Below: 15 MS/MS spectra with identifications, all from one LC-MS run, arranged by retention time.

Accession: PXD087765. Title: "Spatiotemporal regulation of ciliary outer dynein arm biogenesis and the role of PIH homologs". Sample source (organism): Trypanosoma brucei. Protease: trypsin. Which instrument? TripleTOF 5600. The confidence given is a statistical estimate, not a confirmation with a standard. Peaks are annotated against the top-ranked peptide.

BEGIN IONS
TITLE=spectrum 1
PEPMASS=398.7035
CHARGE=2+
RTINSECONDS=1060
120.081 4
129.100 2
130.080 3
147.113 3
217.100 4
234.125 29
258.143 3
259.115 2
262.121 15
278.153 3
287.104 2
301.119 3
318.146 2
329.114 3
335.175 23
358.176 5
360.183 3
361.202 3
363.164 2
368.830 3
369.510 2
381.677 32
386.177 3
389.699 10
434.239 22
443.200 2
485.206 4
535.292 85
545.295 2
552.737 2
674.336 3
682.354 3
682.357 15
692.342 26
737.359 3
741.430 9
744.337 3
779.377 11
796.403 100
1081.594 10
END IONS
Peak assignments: y1 at 147.113, y2 at 278.153, y3 at 335.175, y4 at 434.239, y5 at 535.292, y6 at 682.357, b2 at 262.121, b3 at 363.164, y1-H2O at 129.100, y3-NH3 at 318.146, a2 at 234.125, precursor-H2O++ at 389.699, precursor at 796.403, internal-TVG at 258.143, imm. F at 120.081
Plausible peptides:
- NFTVGMK 99%

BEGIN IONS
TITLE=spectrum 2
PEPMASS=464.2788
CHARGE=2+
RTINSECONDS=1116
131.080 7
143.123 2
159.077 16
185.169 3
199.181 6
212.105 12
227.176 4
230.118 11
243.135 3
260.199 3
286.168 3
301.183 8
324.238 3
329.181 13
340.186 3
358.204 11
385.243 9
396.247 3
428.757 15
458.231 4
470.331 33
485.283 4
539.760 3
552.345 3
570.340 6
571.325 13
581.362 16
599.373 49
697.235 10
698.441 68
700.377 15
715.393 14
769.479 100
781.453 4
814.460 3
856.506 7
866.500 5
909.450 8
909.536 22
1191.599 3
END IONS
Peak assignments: y2 at 260.199, y4 at 470.331, y5 at 599.373, y6 at 698.441, y7 at 769.479, y7++ at 385.243, y8 at 856.506, y8++ at 428.757, b2 at 159.077, b3 at 230.118, b4 at 329.181, b5 at 458.231, b8 at 781.453, y5-H2O at 581.362, b3-H2O at 212.105, a2 at 131.080, a4 at 301.183, internal-IL-CO at 199.181, internal-IL at 227.176, internal-EPI at 340.186
Plausible peptides:
- ASAVEPILK 99%

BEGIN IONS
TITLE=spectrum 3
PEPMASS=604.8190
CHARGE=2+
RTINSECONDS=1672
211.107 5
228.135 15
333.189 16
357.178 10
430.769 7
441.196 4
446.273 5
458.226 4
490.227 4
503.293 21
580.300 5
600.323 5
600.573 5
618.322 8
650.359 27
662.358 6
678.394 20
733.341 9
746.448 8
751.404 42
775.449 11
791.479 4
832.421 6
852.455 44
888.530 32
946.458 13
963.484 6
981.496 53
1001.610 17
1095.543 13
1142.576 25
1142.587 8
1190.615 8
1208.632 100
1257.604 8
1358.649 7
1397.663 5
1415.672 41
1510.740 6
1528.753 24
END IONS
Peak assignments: y3 at 333.189, y4 at 446.273, y5 at 503.293, y6 at 650.359, y7 at 751.404, y8 at 852.455, y9 at 981.496, y10 at 1095.543, b2 at 228.135, b3 at 357.178, b4 at 458.226, y9-H2O at 963.484, b2-NH3 at 211.107, b4-NH3 at 441.196, precursor at 1208.632
Plausible peptides:
- LNETTFGIGTR 99%
Further peaks fit a co-eluting peptide: LKEHGLPILGTDPVNVDKAEDR (4+), giving y4 at 490.227, y5 at 618.322, b6 at 678.394, y6 at 733.341, b7 at 775.449, y7 at 832.421, b8 at 888.530, y8 at 946.458, b9 at 1001.610, y10 at 1142.576, y11 at 1257.604, y12 at 1358.649, y13 at 1415.672, y14 at 1528.753

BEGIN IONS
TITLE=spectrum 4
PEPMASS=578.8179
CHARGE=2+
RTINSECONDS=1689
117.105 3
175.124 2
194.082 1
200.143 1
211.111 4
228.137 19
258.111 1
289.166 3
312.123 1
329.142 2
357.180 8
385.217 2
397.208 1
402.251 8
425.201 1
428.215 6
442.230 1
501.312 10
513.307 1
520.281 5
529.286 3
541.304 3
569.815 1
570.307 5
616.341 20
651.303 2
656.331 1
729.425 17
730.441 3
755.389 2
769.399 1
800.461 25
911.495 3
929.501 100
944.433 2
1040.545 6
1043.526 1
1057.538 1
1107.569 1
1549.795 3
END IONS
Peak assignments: y1 at 175.124, y2 at 289.166, y3 at 402.251, y4 at 501.312, y5 at 616.341, y6 at 729.425, y7 at 800.461, y8 at 929.501, y9 at 1057.538, y9++ at 529.286, b2 at 228.137, b3 at 357.180, b4 at 428.215, b5 at 541.304, b6 at 656.331, b7 at 755.389, y3-NH3 at 385.217, y8-H2O at 911.495, y9-NH3 at 1040.545, y9-H2O++ at 520.281, b2-NH3 at 211.111, a2 at 200.143, a5 at 513.307, precursor-H2O++ at 569.815, precursor-NH3++ at 570.307, internal-QE at 258.111, internal-QEA at 329.142, internal-QEAL at 442.230, y6 iso1 at 730.441
Plausible peptides:
- VQEALDVLNR 99%

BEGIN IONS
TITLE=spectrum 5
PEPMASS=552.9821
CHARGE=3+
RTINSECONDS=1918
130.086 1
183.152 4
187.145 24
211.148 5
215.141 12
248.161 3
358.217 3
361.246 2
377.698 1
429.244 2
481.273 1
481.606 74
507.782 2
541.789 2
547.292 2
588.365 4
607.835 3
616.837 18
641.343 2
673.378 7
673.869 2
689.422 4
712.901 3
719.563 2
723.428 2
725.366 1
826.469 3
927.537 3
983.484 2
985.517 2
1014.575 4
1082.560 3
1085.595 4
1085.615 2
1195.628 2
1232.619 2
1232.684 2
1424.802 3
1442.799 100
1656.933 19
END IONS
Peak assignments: y2 at 248.161, y3 at 361.246, y6 at 588.365, y7 at 689.422, y8 at 826.469, y9 at 927.537, y10 at 1014.575, y10++ at 507.782, y11 at 1085.595, y12 at 1232.684, y12++ at 616.837, y13++ at 673.378, y14 at 1442.799, y14+++ at 481.606, b2 at 215.141, y1-NH3 at 130.086, y12-H2O++ at 607.835, y14-H2O at 1424.802, y14-H2O++ at 712.901, a2 at 187.145, precursor at 1656.933, internal-LP-CO at 183.152, internal-LP at 211.148, internal-PLF at 358.217, internal-PLFA at 429.244, y13++ iso1 at 673.869
Plausible peptides:
- TLPLFASTHTGAVLTK 99%

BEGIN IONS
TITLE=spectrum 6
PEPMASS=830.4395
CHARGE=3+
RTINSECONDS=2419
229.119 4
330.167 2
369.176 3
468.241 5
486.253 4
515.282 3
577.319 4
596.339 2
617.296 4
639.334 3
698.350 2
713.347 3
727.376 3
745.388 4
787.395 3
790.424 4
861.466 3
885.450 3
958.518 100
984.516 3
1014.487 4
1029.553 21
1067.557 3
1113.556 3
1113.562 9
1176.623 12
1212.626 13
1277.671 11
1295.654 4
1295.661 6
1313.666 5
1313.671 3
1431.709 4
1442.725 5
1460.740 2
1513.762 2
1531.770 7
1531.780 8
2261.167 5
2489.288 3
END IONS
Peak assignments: y5 at 577.319, y7 at 790.424, y8 at 861.466, y9 at 958.518, y10 at 1029.553, y10++ at 515.282, y11 at 1176.623, y12 at 1277.671, y12++ at 639.334, y22 at 2261.167, b2 at 229.119, b3 at 330.167, b5 at 486.253, b6 at 617.296, b7 at 745.388, b10 at 1014.487, b11 at 1113.562, b12 at 1212.626, b13 at 1313.671, b14 at 1460.740, b15 at 1531.780, b4-H2O at 369.176, b5-H2O at 468.241, b7-H2O at 727.376, b13-H2O at 1295.661, b14-H2O at 1442.725, b15-H2O at 1513.762, precursor at 2489.288
Plausible peptides:
- VETGVMKPGDVVTFAPANVTTEVK 99%

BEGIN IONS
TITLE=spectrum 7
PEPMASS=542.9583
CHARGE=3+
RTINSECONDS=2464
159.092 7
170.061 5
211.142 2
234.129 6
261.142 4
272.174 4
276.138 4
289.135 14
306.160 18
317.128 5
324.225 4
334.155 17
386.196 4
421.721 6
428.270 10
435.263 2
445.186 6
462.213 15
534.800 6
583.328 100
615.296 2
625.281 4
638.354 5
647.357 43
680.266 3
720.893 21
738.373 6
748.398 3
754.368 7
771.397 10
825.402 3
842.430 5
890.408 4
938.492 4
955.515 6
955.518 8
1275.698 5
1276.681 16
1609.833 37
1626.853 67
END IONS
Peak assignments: y2 at 272.174, y3 at 428.270, y6 at 771.397, y6++ at 386.196, y7 at 842.430, y7++ at 421.721, y8 at 955.515, y9++ at 534.800, y10++ at 583.328, y11++ at 647.357, y12++ at 720.893, b2 at 334.155, b3 at 462.213, y6-NH3 at 754.368, y7-NH3 at 825.402, y8-NH3 at 938.492, y11-H2O at 1275.698, y11-NH3 at 1276.681, y11-H2O++ at 638.354, b3-NH3 at 445.186, a2 at 306.160, precursor at 1626.853, internal-PI at 211.142, internal-FQ at 276.138, internal-PIL at 324.225, imm. W at 159.092
Plausible peptides:
- WFQPILAPMDRPR 99%

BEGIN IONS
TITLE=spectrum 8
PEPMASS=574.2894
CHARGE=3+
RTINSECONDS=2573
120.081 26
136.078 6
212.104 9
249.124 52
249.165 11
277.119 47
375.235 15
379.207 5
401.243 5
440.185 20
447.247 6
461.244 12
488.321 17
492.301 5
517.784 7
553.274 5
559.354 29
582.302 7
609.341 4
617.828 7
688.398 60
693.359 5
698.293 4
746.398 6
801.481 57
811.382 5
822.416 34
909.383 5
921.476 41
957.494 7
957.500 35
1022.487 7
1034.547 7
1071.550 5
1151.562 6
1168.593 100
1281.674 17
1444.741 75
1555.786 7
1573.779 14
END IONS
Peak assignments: y4 at 609.341, y5 at 746.398, y7 at 957.494, y8 at 1071.550, y9 at 1168.593, y10 at 1281.674, y11 at 1444.741, y12 at 1573.779, b2 at 277.119, b3 at 440.185, y9-NH3 at 1151.562, y12-H2O at 1555.786, a2 at 249.124, internal-PN at 212.104, internal-PNHWYI at 811.382, imm. F at 120.081, imm. Y at 136.078
Plausible peptides:
- FEYLPNPNHWYIK 99%

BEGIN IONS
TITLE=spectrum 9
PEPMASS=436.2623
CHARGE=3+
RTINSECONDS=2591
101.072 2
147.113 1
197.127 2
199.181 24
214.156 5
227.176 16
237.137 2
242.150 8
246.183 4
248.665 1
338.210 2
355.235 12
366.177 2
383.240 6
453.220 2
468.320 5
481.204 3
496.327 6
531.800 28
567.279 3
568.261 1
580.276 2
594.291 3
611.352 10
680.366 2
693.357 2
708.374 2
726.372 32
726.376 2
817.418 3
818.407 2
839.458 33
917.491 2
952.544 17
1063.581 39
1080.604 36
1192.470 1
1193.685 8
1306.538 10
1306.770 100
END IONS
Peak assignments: y1 at 147.113, y2 at 246.183, y3 at 383.240, y4 at 496.327, y4++ at 248.665, y5 at 611.352, y6 at 726.376, y7 at 839.458, y8 at 952.544, y9 at 1080.604, y10 at 1193.685, b2 at 227.176, b3 at 355.235, b4 at 468.320, y6-H2O at 708.374, y9-NH3 at 1063.581, y9-H2O++ at 531.800, b3-NH3 at 338.210, a2 at 199.181, precursor at 1306.770, internal-IQ-CO at 214.156, internal-HV at 237.137, internal-IQ at 242.150, internal-DLH at 366.177, internal-DDLH at 481.204, imm. Q at 101.072
Plausible peptides:
- LIQLLDDLHVK 99%

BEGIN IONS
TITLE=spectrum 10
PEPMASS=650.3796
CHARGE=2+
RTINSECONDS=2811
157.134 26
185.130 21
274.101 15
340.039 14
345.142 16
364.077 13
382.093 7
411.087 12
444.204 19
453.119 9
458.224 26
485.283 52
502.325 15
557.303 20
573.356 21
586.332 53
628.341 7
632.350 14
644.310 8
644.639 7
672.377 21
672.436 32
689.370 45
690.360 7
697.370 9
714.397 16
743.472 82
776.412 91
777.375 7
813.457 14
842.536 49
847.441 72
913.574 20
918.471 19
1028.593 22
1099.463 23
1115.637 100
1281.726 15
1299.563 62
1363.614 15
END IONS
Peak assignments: y4 at 502.325, y5 at 573.356, y6 at 672.436, y7 at 743.472, y8 at 842.536, y9 at 913.574, y10 at 1028.593, y11 at 1115.637, b2 at 185.130, b5 at 458.224, b6 at 557.303, b7 at 628.341, y4-NH3 at 485.283, a2 at 157.134, internal-SDA at 274.101
Plausible peptides:
- AISDAVAVAEILK 99%

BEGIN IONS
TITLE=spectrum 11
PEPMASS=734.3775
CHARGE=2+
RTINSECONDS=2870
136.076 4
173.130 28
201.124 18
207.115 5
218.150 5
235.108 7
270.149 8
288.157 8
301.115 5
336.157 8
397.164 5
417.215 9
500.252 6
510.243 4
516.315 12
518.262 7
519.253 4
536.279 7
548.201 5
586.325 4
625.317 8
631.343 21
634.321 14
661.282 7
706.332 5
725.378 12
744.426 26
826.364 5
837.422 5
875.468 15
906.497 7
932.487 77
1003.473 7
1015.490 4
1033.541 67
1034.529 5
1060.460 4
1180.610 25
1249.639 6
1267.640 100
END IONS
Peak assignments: y2 at 218.150, y5 at 516.315, y6 at 631.343, y7 at 744.426, y8 at 875.468, y9 at 932.487, y10 at 1033.541, y11 at 1180.610, y12 at 1267.640, y12++ at 634.321, b2 at 201.124, b3 at 288.157, b5 at 536.279, b8 at 837.422, y12-H2O at 1249.639, y12-H2O++ at 625.317, b3-H2O at 270.149, b4-H2O at 417.215, b5-H2O at 518.262, b7-H2O at 706.332, a2 at 173.130, precursor-H2O++ at 725.378, internal-SF-CO at 207.115, internal-SF at 235.108, internal-DNA at 301.115, internal-SFT at 336.157, y10 iso1 at 1034.529
Plausible peptides:
- TVSFTGMIDNAIAK 99%

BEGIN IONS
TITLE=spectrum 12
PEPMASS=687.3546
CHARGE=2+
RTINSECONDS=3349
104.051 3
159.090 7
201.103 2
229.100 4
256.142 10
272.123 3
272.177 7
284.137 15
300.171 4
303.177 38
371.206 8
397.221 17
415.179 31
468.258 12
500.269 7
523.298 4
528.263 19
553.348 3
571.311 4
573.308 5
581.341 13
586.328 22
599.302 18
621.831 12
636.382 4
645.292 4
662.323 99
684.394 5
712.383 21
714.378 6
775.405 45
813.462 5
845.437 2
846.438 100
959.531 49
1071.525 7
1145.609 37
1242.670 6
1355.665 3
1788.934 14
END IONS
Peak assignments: y2 at 303.177, y5 at 662.323, y6 at 775.405, y7 at 846.438, y8 at 959.531, y9 at 1145.609, y9++ at 573.308, y10 at 1242.670, y10++ at 621.831, b2 at 229.100, b3 at 415.179, b4 at 528.263, b5 at 599.302, b6 at 712.383, b9 at 1071.525, y5-NH3 at 645.292, a2 at 201.103, a4 at 500.269, a5 at 571.311, a6 at 684.394, internal-PW-CO at 256.142, internal-WL-CO at 272.177, internal-PW at 284.137, internal-WL at 300.171, internal-WLA at 371.206, internal-PWL at 397.221, internal-PWLA at 468.258, internal-PWLAL at 581.341, imm. M at 104.051, imm. W at 159.090
Plausible peptides:
- MPWLALPFDQR 99%

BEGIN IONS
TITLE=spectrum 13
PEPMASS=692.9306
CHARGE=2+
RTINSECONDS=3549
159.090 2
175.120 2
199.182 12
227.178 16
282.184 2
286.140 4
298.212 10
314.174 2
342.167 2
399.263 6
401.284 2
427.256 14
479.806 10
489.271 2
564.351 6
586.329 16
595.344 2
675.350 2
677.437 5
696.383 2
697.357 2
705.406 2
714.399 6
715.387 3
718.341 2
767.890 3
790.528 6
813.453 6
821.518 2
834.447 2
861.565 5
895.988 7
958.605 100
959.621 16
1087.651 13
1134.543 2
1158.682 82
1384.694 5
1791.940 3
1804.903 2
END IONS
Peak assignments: y1 at 175.120, y3 at 401.284, y4 at 564.351, y5 at 677.437, y6 at 790.528, y7 at 861.565, y8 at 958.605, y8++ at 479.806, y9 at 1087.651, y10 at 1158.682, b2 at 227.178, b3 at 298.212, b4 at 427.256, b6 at 595.344, b8 at 821.518, a2 at 199.182, a4 at 399.263, internal-PAL at 282.184, internal-IAE at 314.174, y8 iso1 at 959.621
Plausible peptides:
- LIAEPALLYLLR 99%

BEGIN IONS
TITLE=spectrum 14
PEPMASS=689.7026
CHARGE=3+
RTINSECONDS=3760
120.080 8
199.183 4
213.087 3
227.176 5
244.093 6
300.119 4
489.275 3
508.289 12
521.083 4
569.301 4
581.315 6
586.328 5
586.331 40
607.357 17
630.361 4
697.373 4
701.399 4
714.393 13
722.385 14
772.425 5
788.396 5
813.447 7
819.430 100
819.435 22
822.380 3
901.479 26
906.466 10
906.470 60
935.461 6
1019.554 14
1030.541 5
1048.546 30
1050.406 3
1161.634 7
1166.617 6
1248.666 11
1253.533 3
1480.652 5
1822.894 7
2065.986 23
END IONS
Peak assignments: y4 at 508.289, y5 at 607.357, y6 at 722.385, y7 at 819.435, y8 at 906.466, y9 at 1019.554, y10 at 1166.617, b2 at 227.176, b6 at 630.361, b7 at 701.399, b9 at 901.479, b10 at 1048.546, b11 at 1161.634, b12 at 1248.666, b10-H2O at 1030.541, a2 at 199.183, internal-PD at 213.087, internal-SPD at 300.119, imm. F at 120.080
Plausible peptides:
- LLAGQFAAEFLSPDVYLGR 99%

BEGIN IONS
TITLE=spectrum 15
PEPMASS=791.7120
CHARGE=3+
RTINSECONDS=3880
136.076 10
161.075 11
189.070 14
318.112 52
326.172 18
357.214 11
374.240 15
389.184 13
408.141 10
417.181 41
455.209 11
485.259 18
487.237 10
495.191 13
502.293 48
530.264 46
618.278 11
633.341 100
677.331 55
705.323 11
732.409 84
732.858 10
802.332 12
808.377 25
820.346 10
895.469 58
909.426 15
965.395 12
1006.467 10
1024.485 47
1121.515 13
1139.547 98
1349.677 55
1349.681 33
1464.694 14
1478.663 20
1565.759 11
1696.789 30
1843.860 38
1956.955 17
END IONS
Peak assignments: y3 at 374.240, y4 at 502.293, y5 at 633.341, y6 at 732.409, y7 at 895.469, y9 at 1139.547, y11 at 1349.677, y12 at 1464.694, y12++ at 732.858, y13 at 1565.759, y14 at 1696.789, y15 at 1843.860, y16 at 1956.955, b2 at 189.070, b3 at 318.112, b4 at 417.181, b5 at 530.264, b6 at 677.331, b7 at 808.377, b8 at 909.426, b10 at 1121.515, b13 at 1478.663, y3-NH3 at 357.214, a2 at 161.075, a4 at 389.184, internal-DPI at 326.172, internal-DEY at 408.141, internal-PIDE at 455.209, internal-VMQQ at 487.237, internal-FMTD at 495.191, internal-PIDEY at 618.278, imm. Y at 136.076
Plausible peptides:
- GMEVLFMTDPIDEYVMQQVK 99%